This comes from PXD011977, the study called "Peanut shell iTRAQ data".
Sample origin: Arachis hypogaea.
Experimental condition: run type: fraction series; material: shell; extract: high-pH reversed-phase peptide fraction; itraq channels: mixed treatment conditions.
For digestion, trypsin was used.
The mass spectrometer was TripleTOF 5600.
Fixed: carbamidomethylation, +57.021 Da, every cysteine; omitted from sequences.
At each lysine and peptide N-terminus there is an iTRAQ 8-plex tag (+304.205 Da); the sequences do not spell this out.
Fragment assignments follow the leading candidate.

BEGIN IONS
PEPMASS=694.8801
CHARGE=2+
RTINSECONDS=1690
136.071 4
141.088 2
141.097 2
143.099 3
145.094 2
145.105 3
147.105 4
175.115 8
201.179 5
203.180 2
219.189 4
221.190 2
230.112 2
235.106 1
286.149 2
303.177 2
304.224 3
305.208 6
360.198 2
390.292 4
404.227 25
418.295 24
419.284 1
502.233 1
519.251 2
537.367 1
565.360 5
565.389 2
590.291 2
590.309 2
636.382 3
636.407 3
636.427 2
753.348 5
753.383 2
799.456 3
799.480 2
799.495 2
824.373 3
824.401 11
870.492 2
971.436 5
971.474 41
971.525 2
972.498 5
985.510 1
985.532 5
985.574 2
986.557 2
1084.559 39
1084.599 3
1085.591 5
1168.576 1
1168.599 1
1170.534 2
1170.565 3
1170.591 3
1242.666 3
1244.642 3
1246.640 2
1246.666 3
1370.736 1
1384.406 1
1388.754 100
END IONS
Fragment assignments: 303.177: y2 | 404.227: y3 | 519.251: y4 | 590.291: y5 | 753.348: y6 | 824.401: y7 | 971.474: y8 | 418.295: b1 | 565.360: b2 | 636.407: b3 | 799.456: b4 | 870.492: b5 | 985.532: b6 | 286.149: y2-NH3 | 502.233: y4-NH3 | 537.367: a2 | 1388.754: prec
Matches:
- IFAYADTQR - firm
Mass error: +3.9 ppm; Matched intensity: 59%; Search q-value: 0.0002; Protein: Catalase (Ahy_A08g037744, A0A445BRP0); Location: 344-352; Taxon: Arachis hypogaea; Measured neutral mass: 1387.746 Da; Order not fixed by the main ion series: Q8-R9